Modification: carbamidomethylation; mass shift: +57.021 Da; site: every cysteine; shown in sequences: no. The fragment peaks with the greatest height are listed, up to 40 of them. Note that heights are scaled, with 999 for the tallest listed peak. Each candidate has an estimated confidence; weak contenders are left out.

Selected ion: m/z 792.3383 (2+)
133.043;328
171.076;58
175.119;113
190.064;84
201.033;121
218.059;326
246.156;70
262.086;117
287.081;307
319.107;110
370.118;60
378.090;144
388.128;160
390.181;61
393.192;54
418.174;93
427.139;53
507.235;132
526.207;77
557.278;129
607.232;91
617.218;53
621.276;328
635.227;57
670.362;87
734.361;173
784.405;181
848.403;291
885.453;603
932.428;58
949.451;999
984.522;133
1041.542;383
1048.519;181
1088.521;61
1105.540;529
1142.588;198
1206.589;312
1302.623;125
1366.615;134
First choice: GCCTGVTNLNNM[+15.9949]AR
Probability correct: 0.99
Chemical formula: C59H102N22O23S3
Calculated mass: 1582.6650 Da
Matched intensity: 88%
Backbone bonds with an ion: 12 of 13
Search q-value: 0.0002
Observed mass: 1582.662 Da
Residues the ladder does not order: G1-C2
Fragment annotation: 175.119 = y1 | 246.156 = y2 | 393.192 = y3 | 507.235 = y4 | 621.276 = y5 | 734.361 = y6 | 848.403 = y7 | 949.451 = y8 | 1048.519 = y9 | 1105.540 = y10 | 1206.589 = y11 | 1366.615 = y12 | 218.059 = b2 | 378.090 = b3 | 635.227 = b6 | 557.278 = y5-CH4SO | 670.362 = y6-CH4SO | 784.405 = y7-CH4SO | 885.453 = y8-CH4SO | 932.428 = y8-NH3 | 984.522 = y9-CH4SO | 1041.542 = y10-CH4SO | 1088.521 = y10-NH3 | 1142.588 = y11-CH4SO | 1302.623 = y12-CH4SO | 617.218 = b6-H2O | 190.064 = a2 | 607.232 = a6 | 262.086 = internal CT | 319.107 = internal CTG | 418.174 = internal CTGV | 133.043 = imm C(cam)

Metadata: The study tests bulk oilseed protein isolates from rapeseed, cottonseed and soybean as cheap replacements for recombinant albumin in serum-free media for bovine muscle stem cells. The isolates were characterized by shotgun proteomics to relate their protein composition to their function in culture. Recorded for this sample: organism: Brassica napus; material: rapeseed protein isolate; extract: alkaline extraction, acid precipitation, soluble at pH 7.2, ultrafiltration 3 kDa. Protein digestion was performed with trypsin. Spectra from Orbitrap Exploris 480, fragmentation method HCD.